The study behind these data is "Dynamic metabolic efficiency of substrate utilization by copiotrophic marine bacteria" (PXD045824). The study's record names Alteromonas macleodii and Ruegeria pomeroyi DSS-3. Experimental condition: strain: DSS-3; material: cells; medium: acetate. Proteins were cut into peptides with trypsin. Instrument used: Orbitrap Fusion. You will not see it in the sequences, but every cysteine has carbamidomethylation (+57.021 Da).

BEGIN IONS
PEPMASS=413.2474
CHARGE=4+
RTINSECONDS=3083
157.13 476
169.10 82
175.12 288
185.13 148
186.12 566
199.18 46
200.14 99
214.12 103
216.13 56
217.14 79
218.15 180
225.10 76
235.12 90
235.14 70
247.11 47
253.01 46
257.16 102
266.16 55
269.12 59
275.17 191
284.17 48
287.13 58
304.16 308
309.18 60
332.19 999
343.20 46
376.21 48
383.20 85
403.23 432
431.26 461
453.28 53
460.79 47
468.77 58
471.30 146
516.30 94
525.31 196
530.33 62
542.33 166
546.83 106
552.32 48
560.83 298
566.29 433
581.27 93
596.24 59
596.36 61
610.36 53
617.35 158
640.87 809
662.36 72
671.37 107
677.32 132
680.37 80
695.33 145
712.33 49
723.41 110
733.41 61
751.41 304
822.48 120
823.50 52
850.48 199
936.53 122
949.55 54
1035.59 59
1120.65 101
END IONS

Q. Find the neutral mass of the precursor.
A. Applying (m/z − 1.00728) × 4 yields 1648.960 Da.

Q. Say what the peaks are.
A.
* 332.19 = y4
* 640.87 = y13²⁺
* 186.12 = internal-GK
* 157.13 = a2
* 431.26 = y5
* 560.83 = b11²⁺
* 525.31 = b10²⁺
* 275.17 = y3
* 218.15 = y2
* 185.13 = b2
* 214.12 = internal-VGG
* 257.16 = y3-H2O
* 1120.65 = b11
* 200.14 = y2-H2O
* 516.30 = b10-H2O²⁺
* 383.20 = internal-PER
* 680.37 = internal-PERPVT
* 530.33 = y6
* 216.13 = y5²⁺
* 610.36 = b12²⁺
* 552.32 = b11-NH3²⁺
* 343.20 = y8-NH3²⁺

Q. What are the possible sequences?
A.
1. ALGKPERPVTAVVGGAK (confident)

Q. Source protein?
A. Phosphoglycerate kinase (pgk, Q5LR94, Ruegeria pomeroyi), residues 181 to 197.

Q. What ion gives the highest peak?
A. m/z 332.19 is labelled y4, which refers to the last 4 residues (GGAK), charge 1+.